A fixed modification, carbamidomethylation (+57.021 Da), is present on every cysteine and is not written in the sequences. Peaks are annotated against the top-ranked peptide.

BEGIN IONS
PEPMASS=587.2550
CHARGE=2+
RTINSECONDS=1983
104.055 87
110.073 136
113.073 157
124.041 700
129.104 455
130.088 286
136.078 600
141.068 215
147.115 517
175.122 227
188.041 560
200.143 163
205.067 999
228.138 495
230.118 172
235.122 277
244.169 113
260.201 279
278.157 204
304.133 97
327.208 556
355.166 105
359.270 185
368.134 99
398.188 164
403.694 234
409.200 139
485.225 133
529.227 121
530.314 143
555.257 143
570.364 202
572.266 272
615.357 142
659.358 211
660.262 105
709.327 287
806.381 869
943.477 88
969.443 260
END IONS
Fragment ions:
ion	m/z
y1 +K	147.115
y2 +M	278.157
y3 +M	409.200
y4 +Y	572.266
y5 +H	709.327
y5++	355.166
y6 +P	806.381
y6++	403.694
y7 +Y	969.443
y7++	485.225
b2 +GM(+15.99)	205.067
b3 +Y	368.134
y1-H2O	129.104
y1-NH3	130.088
b2-CH4SO	141.068
b3-CH4SO	304.133
parent-CH4SO++	555.257
int. PH	235.122
int. YPH	398.188
int. PHYM	529.227
M immonium	104.055
H immonium	110.073
Y immonium	136.078
Interpretation: GM(+15.99)YPHYMMK 99%
PTMs: oxidation on M2; Elemental formula: C52H76N12O13S3; Theoretical neutral mass: 1172.4817 Da; Precursor mass error: +11.7 ppm; Explained intensity: 60%; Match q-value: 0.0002; Protein: Glutamine--fructose-6-phosphate aminotransferase [isomerizing] (glmS, A0A2X0QFP9); Location: 248-256; Organism: Brochothrix thermosphacta; Order not shown by the fragments: G1-M2

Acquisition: The sample: material: bacterial cells; medium: meat simulation medium; time: exponential growth phase. Proteins were digested with trypsin. Peptides were fragmented with HCD and the spectra were recorded on Q Exactive HF-X.